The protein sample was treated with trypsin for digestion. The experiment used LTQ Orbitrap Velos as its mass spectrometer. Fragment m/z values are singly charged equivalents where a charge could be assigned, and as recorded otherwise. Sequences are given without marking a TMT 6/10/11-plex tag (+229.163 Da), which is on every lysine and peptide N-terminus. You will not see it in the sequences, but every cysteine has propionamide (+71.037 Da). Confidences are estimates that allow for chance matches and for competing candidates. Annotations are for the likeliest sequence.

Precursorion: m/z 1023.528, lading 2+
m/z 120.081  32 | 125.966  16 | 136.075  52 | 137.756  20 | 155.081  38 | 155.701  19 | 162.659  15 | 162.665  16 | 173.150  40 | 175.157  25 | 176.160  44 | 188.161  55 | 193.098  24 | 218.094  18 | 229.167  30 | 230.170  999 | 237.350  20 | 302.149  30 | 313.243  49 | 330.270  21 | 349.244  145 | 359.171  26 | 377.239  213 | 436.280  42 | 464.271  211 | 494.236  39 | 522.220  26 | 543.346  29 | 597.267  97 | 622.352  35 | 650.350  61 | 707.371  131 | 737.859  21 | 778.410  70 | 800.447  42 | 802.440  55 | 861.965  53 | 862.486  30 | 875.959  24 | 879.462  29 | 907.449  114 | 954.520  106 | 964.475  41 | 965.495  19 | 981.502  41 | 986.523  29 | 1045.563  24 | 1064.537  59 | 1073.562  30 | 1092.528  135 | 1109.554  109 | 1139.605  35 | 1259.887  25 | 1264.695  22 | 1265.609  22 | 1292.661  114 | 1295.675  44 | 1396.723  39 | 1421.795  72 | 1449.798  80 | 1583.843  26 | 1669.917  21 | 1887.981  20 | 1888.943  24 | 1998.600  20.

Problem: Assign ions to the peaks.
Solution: 597.267 (y6) | 954.520 (y7) | 1139.605 (y9) | 377.239 (b1) | 464.271 (b2) | 650.350 (b3) | 707.371 (b4) | 778.410 (b5) | 907.449 (b6) | 964.475 (b7) | 1092.528 (b8) | 1449.798 (b9) | 802.440 (b11++) | 349.244 (a1) | 436.280 (a2) | 622.352 (a3) | 879.462 (a6) | 1064.537 (a8) | 1421.795 (a9) | 155.081 (internal-PG) | 302.149 (internal-PGF) | 359.171 (internal-PGFG) | 543.346 (internal-GQK) | 120.081 (F immonium) | 136.075 (Y immonium) | 230.170 (whole tag)

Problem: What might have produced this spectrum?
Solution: {"FSWGAEGQKPGFGYG": 0.99}

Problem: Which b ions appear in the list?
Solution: b1, b2, b3, b4, b5, b6, b7, b8, b9 and b11.

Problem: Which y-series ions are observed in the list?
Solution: y6, y7 and y9.

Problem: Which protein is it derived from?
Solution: Isoform 4 of Myelin basic protein (Mbp, P04370-4), residues 138 to 152 (shared; other genes: 1).